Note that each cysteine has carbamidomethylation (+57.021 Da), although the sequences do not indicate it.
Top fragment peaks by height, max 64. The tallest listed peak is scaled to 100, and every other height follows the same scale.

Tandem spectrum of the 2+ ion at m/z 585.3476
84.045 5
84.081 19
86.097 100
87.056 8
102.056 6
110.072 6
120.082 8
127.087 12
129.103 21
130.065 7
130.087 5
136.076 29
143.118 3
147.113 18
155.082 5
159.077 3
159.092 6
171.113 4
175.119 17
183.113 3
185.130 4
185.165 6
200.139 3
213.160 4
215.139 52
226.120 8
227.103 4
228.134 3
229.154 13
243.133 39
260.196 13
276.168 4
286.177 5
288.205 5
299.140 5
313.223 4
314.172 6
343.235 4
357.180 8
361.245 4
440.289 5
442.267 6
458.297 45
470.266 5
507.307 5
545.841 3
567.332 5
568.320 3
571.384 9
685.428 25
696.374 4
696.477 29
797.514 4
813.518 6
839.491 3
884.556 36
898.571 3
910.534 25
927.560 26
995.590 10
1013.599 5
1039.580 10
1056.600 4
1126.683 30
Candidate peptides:
#1 IEAK(+43.01)NLPTLK, probability 0.90
Mods: carbamylation on K4
Elemental formula: C52H92N14O16
Precursor error: -0.8 ppm
Intensity explained: 59%
Bond coverage: 9 of 9
Marked peaks: 84.045 immonium E-H2O; 84.081 immonium K-NH3; 86.097 immonium L/I; 87.056 immonium N; 102.056 immonium E; 129.103 y1-H2O; 130.087 y1-NH3; 147.113 y1; 200.139 int NL-CO; 215.139 a2; 228.134 int NL; 243.133 b2; 260.196 y2; 286.177 a3; 314.172 b3; 343.235 y3-H2O; 361.245 y3; 440.289 y4-H2O; 458.297 y4; 571.384 y5; 685.428 y6; 839.491 y7-NH3; 910.534 y8-NH3; 927.560 y8; 1039.580 y9-NH3; 1056.600 y9

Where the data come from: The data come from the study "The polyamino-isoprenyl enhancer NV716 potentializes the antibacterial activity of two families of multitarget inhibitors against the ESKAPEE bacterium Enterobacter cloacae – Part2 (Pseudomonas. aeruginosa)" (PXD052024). Sample from Pseudomonas aeruginosa BWHPSA046. The sample: strain: PAO1; material: total cell lysate; extract: streptavidin enrichment of desthiobiotin-clicked proteins. Digested with trypsin. Note that the instrument was Q Exactive Plus. The peak lists were processed by MaxQuant, which moves fragments of known charge to their 1+ m/z.